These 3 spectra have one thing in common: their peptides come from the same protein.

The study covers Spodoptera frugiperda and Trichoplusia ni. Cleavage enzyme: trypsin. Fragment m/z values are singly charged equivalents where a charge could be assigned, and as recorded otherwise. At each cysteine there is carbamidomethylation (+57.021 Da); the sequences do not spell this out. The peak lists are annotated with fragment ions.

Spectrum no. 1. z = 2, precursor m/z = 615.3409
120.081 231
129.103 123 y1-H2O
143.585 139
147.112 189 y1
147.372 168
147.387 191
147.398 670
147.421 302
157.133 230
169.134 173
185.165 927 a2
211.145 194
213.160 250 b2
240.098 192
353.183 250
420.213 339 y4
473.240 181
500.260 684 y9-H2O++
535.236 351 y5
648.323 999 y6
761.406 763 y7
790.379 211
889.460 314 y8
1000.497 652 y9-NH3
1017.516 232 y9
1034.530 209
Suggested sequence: LVQQIIDTGDK - 99%

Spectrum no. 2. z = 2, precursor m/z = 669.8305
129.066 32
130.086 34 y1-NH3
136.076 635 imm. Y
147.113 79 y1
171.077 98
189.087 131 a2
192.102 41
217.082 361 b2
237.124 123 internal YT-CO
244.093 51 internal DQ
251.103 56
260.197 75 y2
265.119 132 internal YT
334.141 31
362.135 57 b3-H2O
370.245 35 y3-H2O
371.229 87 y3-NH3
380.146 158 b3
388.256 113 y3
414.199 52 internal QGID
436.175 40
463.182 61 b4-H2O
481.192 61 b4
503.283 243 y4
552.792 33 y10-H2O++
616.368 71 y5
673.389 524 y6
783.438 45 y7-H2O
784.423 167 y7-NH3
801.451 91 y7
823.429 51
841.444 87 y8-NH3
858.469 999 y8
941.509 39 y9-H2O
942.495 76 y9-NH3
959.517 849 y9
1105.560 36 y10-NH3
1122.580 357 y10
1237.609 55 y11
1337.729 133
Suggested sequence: TDYTGQGIDQLK - 99%

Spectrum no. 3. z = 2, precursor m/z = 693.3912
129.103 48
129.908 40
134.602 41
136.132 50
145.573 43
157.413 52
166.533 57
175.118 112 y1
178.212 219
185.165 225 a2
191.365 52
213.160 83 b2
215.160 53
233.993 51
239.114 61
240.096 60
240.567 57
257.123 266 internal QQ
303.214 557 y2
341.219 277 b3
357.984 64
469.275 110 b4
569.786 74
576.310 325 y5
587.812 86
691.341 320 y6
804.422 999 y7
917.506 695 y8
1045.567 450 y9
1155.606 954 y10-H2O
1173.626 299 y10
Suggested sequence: LVQQIIDTGDKR - 99%

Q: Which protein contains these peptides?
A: Thymidylate synthase (LOC113508501, A0A7E5X405, Trichoplusia ni).

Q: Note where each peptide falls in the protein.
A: LVQQIIDTGDK (21-31), LVQQIIDTGDKR (21-32), TDYTGQGIDQLK (137-148).

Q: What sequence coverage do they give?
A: The peptides cover 24 of the 299 residues, i.e. 8%.